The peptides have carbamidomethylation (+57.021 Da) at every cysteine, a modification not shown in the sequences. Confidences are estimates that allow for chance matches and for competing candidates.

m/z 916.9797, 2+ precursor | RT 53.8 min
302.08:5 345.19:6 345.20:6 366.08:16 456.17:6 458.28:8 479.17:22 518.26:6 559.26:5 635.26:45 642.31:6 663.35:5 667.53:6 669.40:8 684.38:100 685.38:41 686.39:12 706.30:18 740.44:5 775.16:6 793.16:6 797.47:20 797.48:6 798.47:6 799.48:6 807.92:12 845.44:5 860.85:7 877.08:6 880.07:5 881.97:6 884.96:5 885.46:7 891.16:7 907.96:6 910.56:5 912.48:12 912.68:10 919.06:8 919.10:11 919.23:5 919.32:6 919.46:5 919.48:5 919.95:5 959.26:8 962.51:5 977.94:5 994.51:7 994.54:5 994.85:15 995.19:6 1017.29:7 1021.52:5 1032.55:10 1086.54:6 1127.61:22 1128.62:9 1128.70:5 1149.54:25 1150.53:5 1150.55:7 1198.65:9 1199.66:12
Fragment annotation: y6 684.38; b6 635.26; y6 isotope 685.38; b11 1149.54; y10 1127.61; b4 479.17; y7 797.47; b7 706.30; b3 366.08; y15 2+ 807.92; y10 isotope 1128.62; y11 1198.65; y4 458.28; y3 345.20; b5-H2O 518.26; precursor-H2O 2+ 907.96; b11 isotope 1150.53; y8 910.56
Proposed sequence: M(ox)AM(ox)LGVAGCLIPELLGR (confidence 99%)
Mods: oxidation on M1 and oxidation on M3 | Chemical formula: C78H137N21O23S3 | Calculated monoisotopic mass: 1831.9358 Da | Explained intensity: 55% | Backbone bonds with an ion: 10 of 16 | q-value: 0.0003 | Measured neutral mass: 1831.945 Da | Order not shown by the fragments: M1-A2, G5-V6, G8-C9, P12-E13, L15-R17

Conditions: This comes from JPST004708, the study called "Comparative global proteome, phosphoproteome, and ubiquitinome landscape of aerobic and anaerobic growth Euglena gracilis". The specimen is from Euglena gracilis. Recorded for this sample: strain: NIES-48; material: cells; treatment: aerobic; medium: nitrogen-free modified Cramer-Myers medium pH 3.5; extract: K-epsilon-GG ubiquitin remnant peptide enrichment; method: timsTOF HT, 60 min gradient, DDA. The digestion used trypsin. Fragment masses are of low resolution, good to about 0.5 m/z.